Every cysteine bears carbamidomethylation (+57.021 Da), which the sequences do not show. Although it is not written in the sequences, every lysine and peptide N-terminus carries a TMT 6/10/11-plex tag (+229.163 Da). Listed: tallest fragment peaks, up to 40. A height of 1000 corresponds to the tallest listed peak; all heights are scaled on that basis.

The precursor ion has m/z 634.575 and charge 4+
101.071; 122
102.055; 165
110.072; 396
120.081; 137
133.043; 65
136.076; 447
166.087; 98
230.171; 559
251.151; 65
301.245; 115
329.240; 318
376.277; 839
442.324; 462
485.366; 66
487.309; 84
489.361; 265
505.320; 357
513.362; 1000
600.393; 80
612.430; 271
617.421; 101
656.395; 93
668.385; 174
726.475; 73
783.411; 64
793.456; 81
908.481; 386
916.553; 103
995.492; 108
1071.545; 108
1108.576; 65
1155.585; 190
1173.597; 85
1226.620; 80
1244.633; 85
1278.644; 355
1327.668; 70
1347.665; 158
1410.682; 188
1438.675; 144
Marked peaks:
- 376.277: y1
- 505.320: y2
- 668.385: y3
- 783.411: y4
- 1438.675: y9
- 329.240: b1
- 442.324: b2
- 513.362: b3
- 612.430: b4
- 726.475: b5
- 487.309: y2-18
- 995.492: y6-64
- 1108.576: y7-64
- 301.245: a1
- 485.366: a3
- 251.151: internal HL
- 101.071: Imm-Q
- 102.055: Imm-E
- 110.072: Imm-H
- 136.076: Imm-Y
- 230.171: intact tag
Proposed peptides: {"VLAVNQENEHLM[+15.9949]EDYEK": "99%"}
Formula: C104[13C]8H177N25[15N]2O37S
Intensity explained: 68%
Cleavages seen: 10 of 16
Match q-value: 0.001
Organism: Homo sapiens
Residues whose order the peaks leave open: Q6-N8, E9-E13

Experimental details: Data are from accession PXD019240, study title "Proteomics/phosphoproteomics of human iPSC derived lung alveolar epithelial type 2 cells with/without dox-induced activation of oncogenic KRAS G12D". Taxon: Homo sapiens. Sample conditions: strain: iPSC line with NKX2-1 GFP and SFTPC tdTomato reporters; material: iPSC-derived alveolar epithelial type 2 cells; genotype: doxycycline-inducible KRAS G12D in AAVS1; extract: whole proteome; tmt mix: doxycycline vs vehicle. Digest: trypsin. The mass spectrometer was Q Exactive HF-X. Multiply charged fragments may be listed at their singly charged m/z, since the data were charge-deconvoluted.